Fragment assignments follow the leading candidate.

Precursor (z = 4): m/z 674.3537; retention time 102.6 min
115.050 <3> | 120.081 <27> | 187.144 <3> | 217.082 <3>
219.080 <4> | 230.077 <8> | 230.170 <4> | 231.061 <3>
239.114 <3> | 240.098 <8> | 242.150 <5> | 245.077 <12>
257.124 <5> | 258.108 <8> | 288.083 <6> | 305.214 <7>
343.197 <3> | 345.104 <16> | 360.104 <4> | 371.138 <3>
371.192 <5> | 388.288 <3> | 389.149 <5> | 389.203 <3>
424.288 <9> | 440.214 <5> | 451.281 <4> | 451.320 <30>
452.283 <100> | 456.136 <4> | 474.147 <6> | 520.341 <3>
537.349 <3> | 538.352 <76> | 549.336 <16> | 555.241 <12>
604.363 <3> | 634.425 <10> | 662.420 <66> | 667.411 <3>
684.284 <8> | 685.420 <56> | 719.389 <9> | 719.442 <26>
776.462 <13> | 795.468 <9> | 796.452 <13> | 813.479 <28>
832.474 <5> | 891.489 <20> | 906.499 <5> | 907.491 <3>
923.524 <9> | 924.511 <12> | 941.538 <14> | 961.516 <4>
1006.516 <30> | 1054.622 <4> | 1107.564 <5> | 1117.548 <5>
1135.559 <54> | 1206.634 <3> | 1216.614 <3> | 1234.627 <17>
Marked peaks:
  451.320 y1
  538.352 y2
  685.420 y3
  813.479 y4
  941.538 y5
  1054.622 y6
  452.283 b1
  549.336 b2
  662.420 b3
  719.442 b4
  776.462 b5
  891.489 b6
  1006.516 b7
  1135.559 b8
  1234.627 b9
  520.341 y2-H2O
  667.411 y3-H2O
  795.468 y4-H2O
  796.452 y4-NH3
  923.524 y5-H2O
  924.511 y5-NH3
  1117.548 b8-H2O
  1216.614 b9-H2O
  424.288 a1
  634.425 a3
  1107.564 a8
  1206.634 a9
  115.050 int. GG
  217.082 int. DE-CO
  219.080 int. MS
  230.077 int. GGD
  231.061 int. DD
  242.150 int. LQ
  245.077 int. DE
  257.124 int. QQ
  288.083 int. GDD
  343.197 int. TLQ
  345.104 int. GGDD
  360.104 int. DDE
  389.203 int. SSTL
  440.214 int. PLGGD
  555.241 int. PLGGDD
  120.081 immonium F
  305.214 tag ion
Best match: [TMTpro]-FPLGGDDEVMSSTLQQFSK[TMTpro]
Chance of being right: 0.99
Molecular formula: C107[13C]14H190N24[15N]4O38S
Calculated monoisotopic mass: 2693.3868 Da
Precursor mass error: -0.4 ppm
Bond coverage: 15 of 18
Source protein: Adaptor protein, phosphotyrosine interacting with PH domain and leucine zipper 1 (Appl1, A0ABK0M7T7)
Location: 73-91
Measured neutral mass: 2693.386 Da

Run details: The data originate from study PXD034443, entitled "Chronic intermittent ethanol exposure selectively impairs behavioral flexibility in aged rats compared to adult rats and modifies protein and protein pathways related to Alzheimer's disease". The sample was sourced from Rattus norvegicus. Recorded for this sample: material: hippocampus; time: young adult (8 weeks old at start); tmt mix: ethanol gavage and water gavage rats; fraction: 7. The peptides come from proteins digested with trypsin. What were the spectra measured on? Q Exactive HF.